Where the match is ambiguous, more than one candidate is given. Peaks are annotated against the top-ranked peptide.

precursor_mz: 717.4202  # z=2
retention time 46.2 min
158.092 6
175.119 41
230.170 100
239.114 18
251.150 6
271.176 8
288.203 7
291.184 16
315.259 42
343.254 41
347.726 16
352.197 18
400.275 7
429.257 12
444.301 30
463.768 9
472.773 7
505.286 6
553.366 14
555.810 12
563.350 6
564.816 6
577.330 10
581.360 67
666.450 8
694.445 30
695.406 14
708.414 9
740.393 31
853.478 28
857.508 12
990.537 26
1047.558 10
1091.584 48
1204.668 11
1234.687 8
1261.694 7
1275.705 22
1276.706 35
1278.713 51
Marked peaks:
- y1, 175.119
- y2, 288.203
- y5, 577.330
- y6, 740.393
- y7, 853.478
- y8, 990.537
- y9, 1091.584
- b1, 343.254
- b2, 444.301
- b3, 581.360
- b4, 694.445
- b5, 857.508
- b5²⁺, 429.257
- b6²⁺, 472.773
- y1-NH3, 158.092
- y2-NH3, 271.176
- b3-H2O, 563.350
- b6-H2O²⁺, 463.768
- b8-H2O²⁺, 564.816
- a1, 315.259
- a3, 553.366
- a4, 666.450
- parent-H2O²⁺, 708.414
- int(TH), 239.114
- int(HI), 251.150
- int(THI), 352.197
- tag ion, 230.170
Hits: {"[TMT6plex]-ITHIYSTTLR": "near certain, 99%"}
Calculated mass: 1432.8241 Da | Mass error: +1.2 ppm | Explained intensity: 75% | Backbone bonds with an ion: 8 of 9 | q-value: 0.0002 | Source protein: Calcium-transporting ATPase sarcoplasmic/endoplasmic reticulum type (SERCA, P22700) | Protein positions: 165-174 | Order taken from the database: none

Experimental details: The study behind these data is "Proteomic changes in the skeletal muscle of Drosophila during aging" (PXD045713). Sampled organism(s): Drosophila melanogaster. Sample conditions: run type: fraction series; strain: w1118; material: thorax (skeletal muscle), male; mixed conditions: age 1 week and 8 weeks; fraction: 8. Digestion protease: trypsin. Spectra were recorded on Orbitrap Fusion using HCD fragmentation.